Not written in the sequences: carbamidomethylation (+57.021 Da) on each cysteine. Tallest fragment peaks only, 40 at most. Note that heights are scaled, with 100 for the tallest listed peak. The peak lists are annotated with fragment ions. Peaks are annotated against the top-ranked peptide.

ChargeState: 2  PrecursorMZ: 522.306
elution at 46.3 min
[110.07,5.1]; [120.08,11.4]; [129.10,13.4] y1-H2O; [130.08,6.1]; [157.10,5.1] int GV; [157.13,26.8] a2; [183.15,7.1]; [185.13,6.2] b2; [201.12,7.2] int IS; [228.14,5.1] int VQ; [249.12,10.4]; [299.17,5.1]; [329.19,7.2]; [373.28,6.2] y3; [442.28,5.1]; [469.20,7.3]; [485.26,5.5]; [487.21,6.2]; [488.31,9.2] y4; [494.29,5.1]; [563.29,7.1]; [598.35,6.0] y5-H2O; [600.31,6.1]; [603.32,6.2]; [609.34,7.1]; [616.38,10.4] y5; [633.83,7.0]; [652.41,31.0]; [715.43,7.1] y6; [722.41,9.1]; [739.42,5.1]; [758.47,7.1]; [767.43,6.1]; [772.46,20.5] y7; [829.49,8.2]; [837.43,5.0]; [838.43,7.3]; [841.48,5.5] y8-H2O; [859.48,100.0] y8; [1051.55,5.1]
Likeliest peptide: AISGVQDLLK 0.99
Molecular formula: C46H82N12O15; Share of listed intensity explained: 53%; Bond coverage: 6 of 9; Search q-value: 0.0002; Neutral mass: 1042.597 Da

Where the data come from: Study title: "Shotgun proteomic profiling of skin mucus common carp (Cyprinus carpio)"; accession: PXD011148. Sample species: Cyprinus carpio. Experimental condition: material: skin mucus; treatment: Ichthyophthirius multifiliis exposure by cohabitation; time: 9 days post-exposure; group: exposed 9 days. The digestion used trypsin. Spectra from TripleTOF 5600.